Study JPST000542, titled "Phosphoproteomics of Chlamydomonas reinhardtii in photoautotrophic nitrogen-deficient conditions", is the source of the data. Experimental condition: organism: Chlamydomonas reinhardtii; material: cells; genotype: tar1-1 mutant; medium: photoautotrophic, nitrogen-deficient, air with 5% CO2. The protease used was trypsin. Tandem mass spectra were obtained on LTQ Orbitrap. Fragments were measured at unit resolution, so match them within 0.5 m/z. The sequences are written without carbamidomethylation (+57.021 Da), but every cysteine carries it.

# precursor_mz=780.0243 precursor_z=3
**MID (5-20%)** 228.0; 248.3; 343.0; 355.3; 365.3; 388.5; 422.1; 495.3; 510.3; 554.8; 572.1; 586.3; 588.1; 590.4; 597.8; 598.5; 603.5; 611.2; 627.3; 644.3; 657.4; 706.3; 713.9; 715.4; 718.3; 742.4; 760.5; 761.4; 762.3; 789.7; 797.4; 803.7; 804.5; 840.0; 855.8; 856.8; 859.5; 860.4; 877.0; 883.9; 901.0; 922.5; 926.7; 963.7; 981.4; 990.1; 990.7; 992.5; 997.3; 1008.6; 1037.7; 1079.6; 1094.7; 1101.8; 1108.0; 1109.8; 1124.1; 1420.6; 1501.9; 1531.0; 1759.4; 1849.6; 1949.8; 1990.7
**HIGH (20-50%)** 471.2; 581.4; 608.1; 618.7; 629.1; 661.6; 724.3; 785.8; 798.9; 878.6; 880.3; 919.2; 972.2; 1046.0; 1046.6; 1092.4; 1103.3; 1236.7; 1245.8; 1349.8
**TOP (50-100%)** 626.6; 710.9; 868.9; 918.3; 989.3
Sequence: IDLETAVS[Phospho]QAQIAWENQLND (prob. 95%); else IDLET[Phospho]AVSQAQIAWENQLND (prob. 5%)
Positional isomers that this scan does not fully resolve.
Mods: phosphorylation on S8 | Theoretical neutral mass: 2337.0526 Da | Mass error: -0.6 ppm | Explained intensity: 42% | Cleavages seen: 10 of 19 | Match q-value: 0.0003 | Neutral mass: 2337.051 Da
Identified fragments under the best match:
248.3: y2
918.3: y7
989.3: y8
471.2: b4
572.1: b5
742.4: b7
554.8: b10²⁺
618.7: b11²⁺
1349.8: b12
1420.6: b13
710.9: b13²⁺
803.7: b14²⁺
1046.0: b18²⁺
1103.3: b19²⁺
343.0: y3-H2O
972.2: y8-NH3
724.3: b7-H2O
626.6: b12-H3PO4²⁺
661.6: b13-H3PO4²⁺
859.5: b15-H2O²⁺
997.3: b18-H3PO4²⁺
919.2: y7+i